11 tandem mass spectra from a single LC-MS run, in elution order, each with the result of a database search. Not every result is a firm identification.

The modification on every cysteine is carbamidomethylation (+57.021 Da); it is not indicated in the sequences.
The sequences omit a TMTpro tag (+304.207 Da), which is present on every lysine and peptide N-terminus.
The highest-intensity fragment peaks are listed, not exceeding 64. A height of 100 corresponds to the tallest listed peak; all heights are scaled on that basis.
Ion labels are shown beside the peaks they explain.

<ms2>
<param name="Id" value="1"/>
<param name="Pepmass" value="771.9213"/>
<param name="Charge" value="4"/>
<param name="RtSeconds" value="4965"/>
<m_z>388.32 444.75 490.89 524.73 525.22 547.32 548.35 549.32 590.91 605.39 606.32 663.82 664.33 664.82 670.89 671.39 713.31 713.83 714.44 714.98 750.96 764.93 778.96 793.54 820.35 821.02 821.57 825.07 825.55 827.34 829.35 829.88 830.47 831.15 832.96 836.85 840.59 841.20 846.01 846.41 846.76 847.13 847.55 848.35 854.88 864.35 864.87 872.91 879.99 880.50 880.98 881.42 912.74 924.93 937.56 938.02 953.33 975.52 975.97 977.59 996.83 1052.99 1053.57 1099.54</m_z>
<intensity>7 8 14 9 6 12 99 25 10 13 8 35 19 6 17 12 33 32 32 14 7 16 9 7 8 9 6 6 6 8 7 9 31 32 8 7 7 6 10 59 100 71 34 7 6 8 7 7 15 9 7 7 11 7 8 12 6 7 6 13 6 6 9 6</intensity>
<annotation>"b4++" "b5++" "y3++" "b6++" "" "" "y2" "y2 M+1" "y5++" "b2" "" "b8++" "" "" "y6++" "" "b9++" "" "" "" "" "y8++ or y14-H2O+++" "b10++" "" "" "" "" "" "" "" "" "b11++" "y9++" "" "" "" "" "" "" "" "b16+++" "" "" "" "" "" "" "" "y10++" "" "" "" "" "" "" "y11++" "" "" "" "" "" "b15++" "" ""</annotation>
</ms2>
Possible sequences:
1. YHLGLCYDVMTSCSLKPK, 0.99
Explained intensity: 45% | Backbone bonds with an ion: 13 of 17 | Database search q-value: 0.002

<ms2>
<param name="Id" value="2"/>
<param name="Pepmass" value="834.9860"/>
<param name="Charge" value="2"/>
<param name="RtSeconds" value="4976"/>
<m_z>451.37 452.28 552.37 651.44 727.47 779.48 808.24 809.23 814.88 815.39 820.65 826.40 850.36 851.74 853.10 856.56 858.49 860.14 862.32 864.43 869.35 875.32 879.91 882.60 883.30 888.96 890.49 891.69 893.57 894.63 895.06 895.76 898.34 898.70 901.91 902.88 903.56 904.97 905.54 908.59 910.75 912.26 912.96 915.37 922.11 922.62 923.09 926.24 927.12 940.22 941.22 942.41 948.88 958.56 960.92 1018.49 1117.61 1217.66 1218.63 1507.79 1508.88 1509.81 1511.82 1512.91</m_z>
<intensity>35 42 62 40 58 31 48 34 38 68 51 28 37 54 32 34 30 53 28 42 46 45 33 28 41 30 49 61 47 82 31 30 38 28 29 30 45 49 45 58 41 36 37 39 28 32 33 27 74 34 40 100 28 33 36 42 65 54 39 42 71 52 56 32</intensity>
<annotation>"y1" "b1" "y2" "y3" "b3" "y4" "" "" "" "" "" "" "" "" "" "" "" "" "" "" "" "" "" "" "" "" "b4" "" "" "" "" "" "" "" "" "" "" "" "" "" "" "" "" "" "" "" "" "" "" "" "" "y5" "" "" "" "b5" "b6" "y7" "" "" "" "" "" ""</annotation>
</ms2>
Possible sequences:
1. FFQYQVTK, 0.99
Explained intensity: 21% | Backbone bonds with an ion: 6 of 7 | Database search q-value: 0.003 | Organism: Macaca mulatta

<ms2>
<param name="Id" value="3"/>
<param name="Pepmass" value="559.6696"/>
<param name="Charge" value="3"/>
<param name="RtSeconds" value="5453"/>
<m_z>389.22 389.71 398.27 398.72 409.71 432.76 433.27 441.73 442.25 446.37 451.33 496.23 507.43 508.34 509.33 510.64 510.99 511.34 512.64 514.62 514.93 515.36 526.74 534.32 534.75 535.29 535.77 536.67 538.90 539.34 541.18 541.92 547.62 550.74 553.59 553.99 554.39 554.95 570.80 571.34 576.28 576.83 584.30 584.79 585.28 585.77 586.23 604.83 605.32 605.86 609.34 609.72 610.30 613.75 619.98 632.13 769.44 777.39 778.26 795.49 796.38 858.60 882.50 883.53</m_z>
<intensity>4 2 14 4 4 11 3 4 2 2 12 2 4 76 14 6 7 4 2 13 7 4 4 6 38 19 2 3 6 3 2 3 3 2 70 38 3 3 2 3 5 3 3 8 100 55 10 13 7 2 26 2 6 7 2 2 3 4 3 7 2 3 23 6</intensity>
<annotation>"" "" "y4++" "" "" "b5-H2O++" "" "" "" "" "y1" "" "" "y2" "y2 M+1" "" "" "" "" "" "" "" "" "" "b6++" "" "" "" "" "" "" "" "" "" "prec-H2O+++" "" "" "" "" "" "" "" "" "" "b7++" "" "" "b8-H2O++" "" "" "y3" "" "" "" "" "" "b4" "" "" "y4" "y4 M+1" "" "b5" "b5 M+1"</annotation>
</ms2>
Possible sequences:
1. YSLTIWTGK, 0.95
Explained intensity: 58% | Backbone bonds with an ion: 5 of 8 | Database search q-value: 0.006

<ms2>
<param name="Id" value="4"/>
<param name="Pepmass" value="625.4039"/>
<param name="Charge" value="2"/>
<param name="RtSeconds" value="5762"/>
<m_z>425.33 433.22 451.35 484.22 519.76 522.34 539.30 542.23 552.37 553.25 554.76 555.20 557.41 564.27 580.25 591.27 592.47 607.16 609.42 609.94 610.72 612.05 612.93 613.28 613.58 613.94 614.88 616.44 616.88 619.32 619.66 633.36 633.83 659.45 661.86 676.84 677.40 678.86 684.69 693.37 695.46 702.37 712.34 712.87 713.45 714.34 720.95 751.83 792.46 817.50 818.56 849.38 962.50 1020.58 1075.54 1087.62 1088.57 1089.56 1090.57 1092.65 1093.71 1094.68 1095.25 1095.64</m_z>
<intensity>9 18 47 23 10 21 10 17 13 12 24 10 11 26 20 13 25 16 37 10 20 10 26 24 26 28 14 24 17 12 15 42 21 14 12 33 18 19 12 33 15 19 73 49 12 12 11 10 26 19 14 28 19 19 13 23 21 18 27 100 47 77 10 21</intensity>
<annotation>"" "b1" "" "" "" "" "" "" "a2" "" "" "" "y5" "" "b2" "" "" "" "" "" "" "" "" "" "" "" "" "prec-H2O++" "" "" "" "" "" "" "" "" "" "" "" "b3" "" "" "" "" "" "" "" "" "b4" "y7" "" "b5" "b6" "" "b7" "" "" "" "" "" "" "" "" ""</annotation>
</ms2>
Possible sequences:
1. QFLVGLLR, 0.90
Explained intensity: 15% | Backbone bonds with an ion: 7 of 7 | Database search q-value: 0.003

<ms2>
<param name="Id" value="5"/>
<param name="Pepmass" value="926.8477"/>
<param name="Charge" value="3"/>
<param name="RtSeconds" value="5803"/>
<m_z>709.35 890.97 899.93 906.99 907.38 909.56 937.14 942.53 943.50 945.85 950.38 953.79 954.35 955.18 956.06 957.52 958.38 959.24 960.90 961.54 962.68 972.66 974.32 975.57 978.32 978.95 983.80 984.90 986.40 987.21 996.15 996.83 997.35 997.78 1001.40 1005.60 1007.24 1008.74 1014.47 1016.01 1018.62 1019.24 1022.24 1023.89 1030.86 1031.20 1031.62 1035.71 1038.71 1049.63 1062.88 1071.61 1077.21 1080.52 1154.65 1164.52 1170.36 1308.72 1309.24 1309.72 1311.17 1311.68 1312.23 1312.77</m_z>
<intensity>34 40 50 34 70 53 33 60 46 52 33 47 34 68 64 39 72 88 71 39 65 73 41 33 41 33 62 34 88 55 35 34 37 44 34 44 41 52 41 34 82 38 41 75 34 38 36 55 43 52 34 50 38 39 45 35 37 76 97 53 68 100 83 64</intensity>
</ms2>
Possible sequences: no reliable match

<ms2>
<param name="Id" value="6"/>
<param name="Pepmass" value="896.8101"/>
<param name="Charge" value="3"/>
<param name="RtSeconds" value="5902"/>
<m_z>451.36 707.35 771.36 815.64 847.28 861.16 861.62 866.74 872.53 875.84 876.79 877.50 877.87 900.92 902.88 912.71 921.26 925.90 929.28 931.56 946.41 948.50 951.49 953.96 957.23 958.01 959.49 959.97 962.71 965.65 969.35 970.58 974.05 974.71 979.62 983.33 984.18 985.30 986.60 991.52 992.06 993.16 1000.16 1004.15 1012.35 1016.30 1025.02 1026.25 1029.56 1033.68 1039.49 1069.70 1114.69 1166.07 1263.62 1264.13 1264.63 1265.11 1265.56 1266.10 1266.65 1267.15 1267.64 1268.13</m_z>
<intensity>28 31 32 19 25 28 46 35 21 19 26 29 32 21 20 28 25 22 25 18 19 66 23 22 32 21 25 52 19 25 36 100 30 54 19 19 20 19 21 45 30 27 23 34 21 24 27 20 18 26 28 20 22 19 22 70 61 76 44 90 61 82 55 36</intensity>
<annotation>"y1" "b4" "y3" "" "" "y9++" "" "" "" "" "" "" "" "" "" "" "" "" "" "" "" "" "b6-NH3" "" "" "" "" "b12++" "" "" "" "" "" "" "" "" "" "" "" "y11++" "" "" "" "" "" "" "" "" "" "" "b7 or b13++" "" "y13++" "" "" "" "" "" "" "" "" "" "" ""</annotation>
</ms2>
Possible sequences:
1. GVMDNFAAFVEKCCK, 0.90
Explained intensity: 14% | Backbone bonds with an ion: 5 of 14 | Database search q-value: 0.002

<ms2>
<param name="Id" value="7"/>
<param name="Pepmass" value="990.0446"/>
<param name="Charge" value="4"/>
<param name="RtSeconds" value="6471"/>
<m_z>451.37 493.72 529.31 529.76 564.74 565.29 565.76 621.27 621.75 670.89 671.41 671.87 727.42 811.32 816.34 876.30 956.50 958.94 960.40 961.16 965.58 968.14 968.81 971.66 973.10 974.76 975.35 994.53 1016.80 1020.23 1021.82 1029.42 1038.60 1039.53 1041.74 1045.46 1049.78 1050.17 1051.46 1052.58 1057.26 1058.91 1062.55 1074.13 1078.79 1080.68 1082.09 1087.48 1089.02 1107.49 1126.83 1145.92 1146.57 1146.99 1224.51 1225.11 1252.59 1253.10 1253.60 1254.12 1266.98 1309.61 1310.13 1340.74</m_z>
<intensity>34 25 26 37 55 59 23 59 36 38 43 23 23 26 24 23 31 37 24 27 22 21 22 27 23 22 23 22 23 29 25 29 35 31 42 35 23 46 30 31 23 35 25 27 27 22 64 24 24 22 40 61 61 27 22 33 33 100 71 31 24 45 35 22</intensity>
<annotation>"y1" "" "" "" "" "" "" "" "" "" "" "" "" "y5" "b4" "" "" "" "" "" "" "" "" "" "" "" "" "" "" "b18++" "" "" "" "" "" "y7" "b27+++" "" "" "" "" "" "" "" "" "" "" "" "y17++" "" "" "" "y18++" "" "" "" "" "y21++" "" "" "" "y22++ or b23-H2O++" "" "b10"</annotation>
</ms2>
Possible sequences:
1. YQGYIGAALVLGGVDVTGPHLYSIYPHGSTDK, 0.90
Explained intensity: 20% | Backbone bonds with an ion: 9 of 31 | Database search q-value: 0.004 | Organism: Macaca mulatta

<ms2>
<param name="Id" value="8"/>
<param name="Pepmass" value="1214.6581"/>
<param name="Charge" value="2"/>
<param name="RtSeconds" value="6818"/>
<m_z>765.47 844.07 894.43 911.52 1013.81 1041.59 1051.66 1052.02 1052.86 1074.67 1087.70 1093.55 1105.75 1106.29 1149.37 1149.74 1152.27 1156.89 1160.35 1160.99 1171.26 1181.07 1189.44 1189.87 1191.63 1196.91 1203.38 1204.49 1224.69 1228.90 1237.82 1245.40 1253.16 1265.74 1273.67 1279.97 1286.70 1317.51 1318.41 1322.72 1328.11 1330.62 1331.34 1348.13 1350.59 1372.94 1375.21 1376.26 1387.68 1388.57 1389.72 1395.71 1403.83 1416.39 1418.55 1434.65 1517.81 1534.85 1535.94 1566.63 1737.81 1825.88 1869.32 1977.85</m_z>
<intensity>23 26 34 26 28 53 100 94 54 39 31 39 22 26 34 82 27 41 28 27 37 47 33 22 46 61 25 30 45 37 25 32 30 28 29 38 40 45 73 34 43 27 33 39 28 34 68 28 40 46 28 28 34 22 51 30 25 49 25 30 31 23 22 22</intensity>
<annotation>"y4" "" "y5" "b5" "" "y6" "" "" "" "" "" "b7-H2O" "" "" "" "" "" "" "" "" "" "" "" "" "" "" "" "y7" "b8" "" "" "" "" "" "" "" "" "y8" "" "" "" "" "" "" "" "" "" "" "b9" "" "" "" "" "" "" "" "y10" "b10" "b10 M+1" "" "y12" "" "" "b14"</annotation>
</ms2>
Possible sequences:
1. LWSGYSLLYFEGQEK, 0.90
Explained intensity: 20% | Backbone bonds with an ion: 8 of 14 | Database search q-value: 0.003

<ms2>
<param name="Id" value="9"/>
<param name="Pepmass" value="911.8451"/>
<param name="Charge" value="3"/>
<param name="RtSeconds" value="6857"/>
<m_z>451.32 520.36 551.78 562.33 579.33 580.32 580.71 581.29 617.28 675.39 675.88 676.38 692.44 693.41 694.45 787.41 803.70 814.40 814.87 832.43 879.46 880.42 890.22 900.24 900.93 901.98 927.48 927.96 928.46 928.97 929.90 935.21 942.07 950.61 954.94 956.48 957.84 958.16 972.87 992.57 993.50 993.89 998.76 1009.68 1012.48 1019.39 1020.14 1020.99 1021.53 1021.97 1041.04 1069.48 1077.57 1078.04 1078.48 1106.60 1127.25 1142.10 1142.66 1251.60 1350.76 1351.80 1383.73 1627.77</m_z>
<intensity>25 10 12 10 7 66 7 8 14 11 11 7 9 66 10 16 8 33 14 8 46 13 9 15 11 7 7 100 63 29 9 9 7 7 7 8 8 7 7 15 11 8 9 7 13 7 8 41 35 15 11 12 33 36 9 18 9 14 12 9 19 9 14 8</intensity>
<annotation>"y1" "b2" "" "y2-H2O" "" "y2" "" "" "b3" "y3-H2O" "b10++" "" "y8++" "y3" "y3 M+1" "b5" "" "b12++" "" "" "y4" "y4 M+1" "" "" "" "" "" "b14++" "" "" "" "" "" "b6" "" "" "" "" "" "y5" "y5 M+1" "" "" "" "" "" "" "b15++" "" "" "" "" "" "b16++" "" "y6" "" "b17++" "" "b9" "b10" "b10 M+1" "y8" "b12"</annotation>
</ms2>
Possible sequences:
1. NTPGIYTSLVNYNLWIEK, 0.99
Explained intensity: 58% | Backbone bonds with an ion: 12 of 17 | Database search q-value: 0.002

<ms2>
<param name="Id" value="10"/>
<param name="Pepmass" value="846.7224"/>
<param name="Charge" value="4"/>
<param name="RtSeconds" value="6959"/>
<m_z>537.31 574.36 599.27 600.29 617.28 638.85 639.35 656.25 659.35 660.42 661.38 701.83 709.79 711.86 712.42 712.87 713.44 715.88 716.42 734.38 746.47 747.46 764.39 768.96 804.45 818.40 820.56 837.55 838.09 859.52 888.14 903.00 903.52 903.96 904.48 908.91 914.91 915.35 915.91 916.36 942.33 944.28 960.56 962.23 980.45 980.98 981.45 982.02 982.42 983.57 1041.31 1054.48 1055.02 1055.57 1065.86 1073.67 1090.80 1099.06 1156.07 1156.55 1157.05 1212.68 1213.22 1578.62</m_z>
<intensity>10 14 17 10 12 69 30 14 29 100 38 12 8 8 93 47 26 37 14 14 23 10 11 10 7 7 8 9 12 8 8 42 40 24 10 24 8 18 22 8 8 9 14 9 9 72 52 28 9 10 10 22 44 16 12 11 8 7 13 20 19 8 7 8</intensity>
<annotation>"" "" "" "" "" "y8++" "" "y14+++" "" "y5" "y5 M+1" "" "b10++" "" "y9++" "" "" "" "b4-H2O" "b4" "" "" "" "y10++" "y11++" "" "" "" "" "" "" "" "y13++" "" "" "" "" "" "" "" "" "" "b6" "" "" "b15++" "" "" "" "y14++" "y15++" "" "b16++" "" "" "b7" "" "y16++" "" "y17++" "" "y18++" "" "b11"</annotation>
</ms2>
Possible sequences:
1. SLTQLLLDDDCPTAIFPSKPFLQR, 0.99
Explained intensity: 46% | Backbone bonds with an ion: 12 of 23 | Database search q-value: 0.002 | Organism: Macaca mulatta

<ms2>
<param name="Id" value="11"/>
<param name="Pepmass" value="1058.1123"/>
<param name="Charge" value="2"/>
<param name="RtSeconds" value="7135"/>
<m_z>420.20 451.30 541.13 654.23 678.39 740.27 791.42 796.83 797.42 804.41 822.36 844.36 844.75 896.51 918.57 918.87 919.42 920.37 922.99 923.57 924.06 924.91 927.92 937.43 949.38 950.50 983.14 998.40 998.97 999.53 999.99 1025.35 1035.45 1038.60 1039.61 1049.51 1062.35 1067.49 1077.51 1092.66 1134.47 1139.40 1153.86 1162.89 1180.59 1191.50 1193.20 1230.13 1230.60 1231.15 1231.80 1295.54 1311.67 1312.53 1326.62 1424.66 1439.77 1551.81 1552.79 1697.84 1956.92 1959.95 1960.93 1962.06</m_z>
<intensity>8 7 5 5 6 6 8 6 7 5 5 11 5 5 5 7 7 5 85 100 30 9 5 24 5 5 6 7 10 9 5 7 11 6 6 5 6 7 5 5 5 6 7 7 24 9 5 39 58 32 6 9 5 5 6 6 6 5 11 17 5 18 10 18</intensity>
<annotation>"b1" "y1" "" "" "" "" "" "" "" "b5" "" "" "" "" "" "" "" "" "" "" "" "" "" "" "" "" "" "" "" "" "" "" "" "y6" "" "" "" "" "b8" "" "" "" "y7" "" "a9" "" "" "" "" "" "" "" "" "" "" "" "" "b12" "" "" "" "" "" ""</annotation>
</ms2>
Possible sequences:
1. DLATVASDMMVLLK, 0.90
Explained intensity: 9% | Backbone bonds with an ion: 6 of 13 | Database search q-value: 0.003 | Organism: Macaca mulatta

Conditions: Origin (species): Macaca mulatta. Adult male rhesus macaques consumed daily THC edibles with stepwise dose increases, then stopped THC; each animal served as its own control. Seminal fluid was sampled before THC, at moderate and heavy THC doses, and after discontinuation, and compared by TMT quantitative proteomics. The digest was prepared with trypsin. The instrument used was Orbitrap Fusion. Fragment masses are of low resolution, good to about 0.5 m/z.